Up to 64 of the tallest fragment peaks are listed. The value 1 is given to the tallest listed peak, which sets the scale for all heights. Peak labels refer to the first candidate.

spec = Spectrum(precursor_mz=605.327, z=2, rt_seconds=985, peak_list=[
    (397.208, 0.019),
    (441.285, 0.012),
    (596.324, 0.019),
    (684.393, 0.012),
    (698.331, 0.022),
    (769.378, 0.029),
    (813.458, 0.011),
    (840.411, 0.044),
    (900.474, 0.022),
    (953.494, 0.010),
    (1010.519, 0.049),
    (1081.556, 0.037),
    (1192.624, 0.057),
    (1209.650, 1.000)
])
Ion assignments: 397.208 is y3+, 698.331 is y6+, 769.378 is y7+, 840.411 is y8+, 953.494 is y9+, 1010.519 is y10+, 1081.556 is y11+, 441.285 is b5+, 684.393 is b8+, 813.458 is b9+, 900.474 is b10+, 596.324 is p-H2O++, 1209.650 is p+
Sequence: KAGLAATAESYK, firm, 99%
Formula: C53H88N14O18 | Intensity explained: 96% | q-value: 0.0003 | Peptide ends: one end was not made by the enzyme

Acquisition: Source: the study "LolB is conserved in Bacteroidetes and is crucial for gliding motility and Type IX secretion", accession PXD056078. Source organism: Flavobacterium johnsoniae. Outer membrane fractions of Flavobacterium johnsoniae wild type and lolA1 or lolB1 deletion strains grown in rich CYE medium were compared by label-free proteomics. The aim was to see which outer membrane proteins and lipoproteins, especially gliding and Type IX secretion components, depend on LolA1 and LolB1. Digestion protease: trypsin. The instrument used was timsTOF Pro.